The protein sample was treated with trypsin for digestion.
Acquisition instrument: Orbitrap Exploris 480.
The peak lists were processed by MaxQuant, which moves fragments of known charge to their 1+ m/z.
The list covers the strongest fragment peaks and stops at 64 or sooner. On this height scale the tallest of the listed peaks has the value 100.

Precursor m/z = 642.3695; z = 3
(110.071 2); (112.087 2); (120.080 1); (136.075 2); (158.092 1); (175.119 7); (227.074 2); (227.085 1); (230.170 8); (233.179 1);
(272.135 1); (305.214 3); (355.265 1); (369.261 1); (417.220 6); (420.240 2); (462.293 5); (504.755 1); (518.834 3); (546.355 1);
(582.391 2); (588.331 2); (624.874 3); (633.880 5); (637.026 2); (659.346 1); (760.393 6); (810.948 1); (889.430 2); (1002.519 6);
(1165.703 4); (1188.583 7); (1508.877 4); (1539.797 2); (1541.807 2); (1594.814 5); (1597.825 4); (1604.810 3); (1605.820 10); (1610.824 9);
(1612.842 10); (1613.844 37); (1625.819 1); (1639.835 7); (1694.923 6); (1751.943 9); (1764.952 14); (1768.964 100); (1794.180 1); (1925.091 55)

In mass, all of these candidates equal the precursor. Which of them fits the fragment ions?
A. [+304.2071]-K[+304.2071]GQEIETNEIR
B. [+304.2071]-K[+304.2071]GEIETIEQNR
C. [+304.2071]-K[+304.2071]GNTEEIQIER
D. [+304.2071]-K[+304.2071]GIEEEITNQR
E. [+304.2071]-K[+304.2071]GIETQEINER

(B)
Matched b and y ions: 4 for A, 13 for B, 4 for C, 9 for D and 5 for E.

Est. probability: 0.99
Peak identities: y1 (175.119), y3 (417.220), y5 (659.346), y6 (760.393), y7 (889.430), y8 (1002.519), y10 (1188.583), b1++ (369.261), b3++ (462.293), b4++ (518.834), b5 (1165.703), b6++ (633.880), b8 (1508.877), y1-NH3 (158.092), y2-NH3 (272.135), b6-H2O++ (624.874), p (1925.091), Imm-R-NH3 (112.087), whole tag (305.214)